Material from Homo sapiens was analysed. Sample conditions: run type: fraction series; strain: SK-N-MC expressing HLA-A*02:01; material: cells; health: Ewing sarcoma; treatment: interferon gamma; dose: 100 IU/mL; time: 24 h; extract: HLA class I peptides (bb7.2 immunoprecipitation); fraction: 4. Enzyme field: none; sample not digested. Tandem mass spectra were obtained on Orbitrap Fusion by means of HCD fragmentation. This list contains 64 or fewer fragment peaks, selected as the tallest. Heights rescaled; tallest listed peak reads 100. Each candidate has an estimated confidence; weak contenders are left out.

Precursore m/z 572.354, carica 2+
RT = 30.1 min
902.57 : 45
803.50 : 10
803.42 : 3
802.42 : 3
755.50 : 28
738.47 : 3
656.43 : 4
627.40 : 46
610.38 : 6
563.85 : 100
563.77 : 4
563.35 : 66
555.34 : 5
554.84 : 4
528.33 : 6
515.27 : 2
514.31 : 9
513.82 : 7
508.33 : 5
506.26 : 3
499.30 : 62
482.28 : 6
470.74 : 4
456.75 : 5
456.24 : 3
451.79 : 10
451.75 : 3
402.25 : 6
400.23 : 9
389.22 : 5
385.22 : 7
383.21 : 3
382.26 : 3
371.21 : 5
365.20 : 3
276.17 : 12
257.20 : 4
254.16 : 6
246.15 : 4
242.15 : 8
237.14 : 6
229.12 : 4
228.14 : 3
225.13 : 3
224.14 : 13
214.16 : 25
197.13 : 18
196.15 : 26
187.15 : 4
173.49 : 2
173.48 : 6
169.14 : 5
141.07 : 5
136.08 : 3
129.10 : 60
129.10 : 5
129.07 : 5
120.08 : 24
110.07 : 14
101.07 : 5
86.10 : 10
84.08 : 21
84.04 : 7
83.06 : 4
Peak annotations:
m/z 563.85: precursor-NH3(2+)
m/z 563.35: precursor-H2O(2+)
m/z 499.30: y4
m/z 627.40: y5
m/z 902.57: y7
m/z 755.50: y6
m/z 214.16: a2
m/z 120.08: imm. F
m/z 84.08: imm. K-NH3
m/z 224.14: b2-H2O
m/z 276.17: int(FK)
m/z 86.10: imm. L/I
m/z 451.79: y7(2+)
m/z 242.15: b2
m/z 84.04: imm. Q-NH3
m/z 513.82: b8(2+)
m/z 385.22: y3-NH3
m/z 482.28: y4-NH3
m/z 610.38: y5-NH3
m/z 254.16: int(PR)
m/z 402.25: y3
m/z 389.22: b3
m/z 508.33: y8(2+)
m/z 101.07: a1
m/z 371.21: b3-H2O
m/z 257.20: int(KK)
m/z 229.12: y2-NH3
m/z 246.15: y2
m/z 738.47: y6-NH3
m/z 382.26: int(KPR)
m/z 225.13: b2-NH3
m/z 228.14: y2-H2O
Plausible peptides:
1. QLFKKPRQV, probability 99%
Mods: none
Monoisotopic mass: 1142.6924 Da
Explained intensity: 69%
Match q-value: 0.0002
Source protein: Splicing factor ESS-2 homolog (ESS2, Q96DF8)
Precursor neutral mass: 1142.693 Da
Stretches of unproven order: none